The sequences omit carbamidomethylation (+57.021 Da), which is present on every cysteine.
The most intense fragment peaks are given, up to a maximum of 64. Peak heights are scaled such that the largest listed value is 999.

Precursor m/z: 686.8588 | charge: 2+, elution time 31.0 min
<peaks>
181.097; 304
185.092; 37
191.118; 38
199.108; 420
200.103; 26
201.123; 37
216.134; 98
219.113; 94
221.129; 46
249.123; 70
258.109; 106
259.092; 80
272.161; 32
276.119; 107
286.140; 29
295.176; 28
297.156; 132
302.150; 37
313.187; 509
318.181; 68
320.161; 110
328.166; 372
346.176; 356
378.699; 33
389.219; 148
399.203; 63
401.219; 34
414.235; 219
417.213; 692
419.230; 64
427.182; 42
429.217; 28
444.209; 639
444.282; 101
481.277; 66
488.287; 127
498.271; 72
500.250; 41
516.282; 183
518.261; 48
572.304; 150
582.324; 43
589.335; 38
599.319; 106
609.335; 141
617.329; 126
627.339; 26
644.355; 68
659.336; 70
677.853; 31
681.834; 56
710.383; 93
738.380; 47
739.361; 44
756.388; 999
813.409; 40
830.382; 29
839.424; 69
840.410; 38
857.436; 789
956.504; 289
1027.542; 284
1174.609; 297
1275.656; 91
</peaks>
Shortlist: {"PTFAVTPSKPAQE": "99%"}
Formula: C62H97N15O20; Precursor error: -0.3 ppm; Share of listed intensity explained: 94%; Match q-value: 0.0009; Protein: NADH dehydrogenase [ubiquinone] 1 alpha subcomplex subunit 13 (CTHT_0049240, G0SB83); Position in protein: 109-121; Taxon: Chaetomium thermophilum; Order taken from the database: P10-A11, Q12-E13
Peaks accounted for:
<peaks>
181.097; 304 (b2-H2O)
185.092; 37 (int. PS)
191.118; 38 (int. FA-CO)
199.108; 420 (b2)
200.103; 26 (int. AQ)
201.123; 37 (int. VT)
216.134; 98 (int. SK)
219.113; 94 (int. FA)
221.129; 46 (int. TF-CO)
249.123; 70 (int. TF)
258.109; 106 (y2-H2O)
259.092; 80 (y2-NH3)
272.161; 32 (int. AVT)
276.119; 107 (y2)
286.140; 29 (int. TPS)
295.176; 28 (int. PSK-H2O)
297.156; 132 (int. PAQ)
302.150; 37 (int. TFA-H2O)
313.187; 509 (int. PSK)
318.181; 68 (a3)
320.161; 110 (int. TFA)
328.166; 372 (b3-H2O)
346.176; 356 (b3)
378.699; 33 (y7++)
389.219; 148 (a4)
399.203; 63 (b4-H2O)
401.219; 34 (?)
414.235; 219 (int. TPSK)
417.213; 692 (b4)
419.230; 64 (int. TFAV)
427.182; 42 (y4-NH3)
429.217; 28 (y8++)
444.209; 639 (y4)
444.282; 101 (?)
481.277; 66 (int. PSKPA)
488.287; 127 (a5)
498.271; 72 (b5-H2O)
500.250; 41 (?)
516.282; 183 (b5)
518.261; 48 (?)
572.304; 150 (y5)
582.324; 43 (?)
589.335; 38 (a6)
599.319; 106 (b6-H2O)
609.335; 141 (int. PSKPAQ)
617.329; 126 (b6)
627.339; 26 (?)
644.355; 68 (?)
659.336; 70 (y6)
677.853; 31 (prec-H2O++)
681.834; 56 (?)
710.383; 93 (?)
738.380; 47 (y7-H2O)
739.361; 44 (y7-NH3)
756.388; 999 (y7)
813.409; 40 (?)
830.382; 29 (?)
839.424; 69 (y8-H2O)
840.410; 38 (y8-NH3)
857.436; 789 (y8)
956.504; 289 (y9)
1027.542; 284 (y10)
1174.609; 297 (y11)
1275.656; 91 (y12)
</peaks>

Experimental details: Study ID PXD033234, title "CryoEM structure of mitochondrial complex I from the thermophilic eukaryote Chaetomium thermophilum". The sample was taken from Thermochaetoides thermophila. Purified complex I reduced with TCEP, alkylated with IAA, digested on S-Trap, C18 desalted; nanoLC on 50 cm C18 column, 45 min gradient, Orbitrap Fusion Lumos data-dependent HCD. Experimental condition: material: purified mitochondrial complex I. Proteins were cut into peptides with trypsin. MS2 spectra: HCD, acquired on Orbitrap Fusion Lumos.